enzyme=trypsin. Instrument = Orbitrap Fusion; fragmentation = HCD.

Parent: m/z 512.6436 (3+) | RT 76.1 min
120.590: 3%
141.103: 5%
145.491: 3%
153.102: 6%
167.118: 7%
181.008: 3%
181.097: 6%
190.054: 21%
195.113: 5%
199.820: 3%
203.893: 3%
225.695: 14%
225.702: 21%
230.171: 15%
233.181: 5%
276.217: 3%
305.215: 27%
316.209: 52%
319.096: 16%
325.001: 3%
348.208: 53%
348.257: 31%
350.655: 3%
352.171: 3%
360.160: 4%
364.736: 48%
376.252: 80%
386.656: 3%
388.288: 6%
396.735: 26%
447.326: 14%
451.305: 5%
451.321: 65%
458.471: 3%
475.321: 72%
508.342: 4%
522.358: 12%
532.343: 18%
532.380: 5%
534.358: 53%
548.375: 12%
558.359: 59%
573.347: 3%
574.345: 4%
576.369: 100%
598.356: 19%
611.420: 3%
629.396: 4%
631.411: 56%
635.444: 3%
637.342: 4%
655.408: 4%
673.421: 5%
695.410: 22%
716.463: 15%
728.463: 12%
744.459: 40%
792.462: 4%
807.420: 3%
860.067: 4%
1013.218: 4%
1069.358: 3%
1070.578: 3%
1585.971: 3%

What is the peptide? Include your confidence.
(tmtpro)-AVTPAPPM(ox)K(tmtpro)
P(correct): 0.99

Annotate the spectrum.
mz,ion
576.369,b3
376.252,b1
475.321,b2
451.321,y1
558.359,b3-H2O
631.411,y3-CH4SO
534.358,y2-CH4SO
348.208,y3(2+)
316.209,y3-CH4SO(2+)
364.736,y4-CH4SO(2+)
744.459,b5
348.257,a1
305.215,intact tag
396.735,y4(2+)
695.410,y3
598.356,y2
716.463,a5
447.326,a2
728.463,y4-CH4SO
548.375,a3
167.118,int. PP-CO
195.113,int. PP
673.421,b4
655.408,b4-H2O
792.462,y4